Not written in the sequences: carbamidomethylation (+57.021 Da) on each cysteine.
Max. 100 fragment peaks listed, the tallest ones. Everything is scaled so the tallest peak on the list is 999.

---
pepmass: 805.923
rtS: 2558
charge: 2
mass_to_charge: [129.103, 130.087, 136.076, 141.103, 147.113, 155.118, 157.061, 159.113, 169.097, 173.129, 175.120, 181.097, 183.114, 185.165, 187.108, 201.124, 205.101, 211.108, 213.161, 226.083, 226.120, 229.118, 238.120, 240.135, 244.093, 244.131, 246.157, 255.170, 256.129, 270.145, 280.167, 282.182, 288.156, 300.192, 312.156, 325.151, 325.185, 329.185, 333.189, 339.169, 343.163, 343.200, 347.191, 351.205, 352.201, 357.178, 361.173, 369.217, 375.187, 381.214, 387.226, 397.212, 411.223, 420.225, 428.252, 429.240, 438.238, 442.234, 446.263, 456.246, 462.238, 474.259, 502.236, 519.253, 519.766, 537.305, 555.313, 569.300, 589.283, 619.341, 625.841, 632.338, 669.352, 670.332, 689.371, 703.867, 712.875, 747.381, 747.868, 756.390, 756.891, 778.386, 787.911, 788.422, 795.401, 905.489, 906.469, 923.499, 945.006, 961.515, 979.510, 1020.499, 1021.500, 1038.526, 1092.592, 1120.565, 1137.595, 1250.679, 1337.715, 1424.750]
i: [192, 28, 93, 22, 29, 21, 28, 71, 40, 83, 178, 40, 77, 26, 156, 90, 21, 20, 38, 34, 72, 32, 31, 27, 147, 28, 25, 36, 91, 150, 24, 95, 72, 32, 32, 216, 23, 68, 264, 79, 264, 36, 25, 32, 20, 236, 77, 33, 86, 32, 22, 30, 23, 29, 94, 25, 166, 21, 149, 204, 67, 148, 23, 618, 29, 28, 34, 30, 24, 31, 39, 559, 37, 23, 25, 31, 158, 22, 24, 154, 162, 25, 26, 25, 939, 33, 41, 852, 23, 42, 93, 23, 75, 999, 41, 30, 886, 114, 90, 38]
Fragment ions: y1 (175.120), y2 (246.157), y3 (333.189), y5 (519.253), y6 (632.338), y7 (795.401), y8 (923.499), y9 (1038.526), y9^2 (519.766), y10 (1137.595), y10^2 (569.300), y11 (1250.679), y11^2 (625.841), y12 (1337.715), y12^2 (669.352), y13 (1424.750), y13^2 (712.875), y14^2 (756.390), b2 (187.108), b4 (361.173), b5 (474.259), b9 (979.510), b10 (1092.592), y8-H2O (905.489), y8-NH3 (906.469), y9-NH3 (1021.500), y10-NH3 (1120.565), y13-H2O^2 (703.867), y14-H2O^2 (747.381), b2-H2O (169.097), b3-H2O (256.129), b4-H2O (343.163), b5-H2O (456.246), b6-H2O (555.313), a2 (159.113), a5 (446.263), internal-SI-CO (173.129), internal-SI-H2O (183.114), internal-IV-CO (185.165), internal-SI (201.124), internal-IV (213.161), internal-DK (244.131), internal-SSI-H2O (270.145), internal-SIV-H2O (282.182), internal-SSI (288.156), internal-SIV (300.192), internal-VDK (343.200), internal-SSSI (375.187), internal-SSIV (387.226), imm Y (136.076), y14^2 iso1 (756.891)
Rank 1: VSSSIVDKYIGESAR, high
Modifications: none
Elemental formula: C69H115N19O25
Calculated mass: 1609.8312 Da
Share of listed intensity explained: 78%
Source protein: 26S proteasome regulatory subunit 10B (PSMC6, P62333)
Protein positions: 199-213
Measured neutral mass: 1609.831 Da

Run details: The sample analysed here came from Homo sapiens. Fragmentation method: HCD.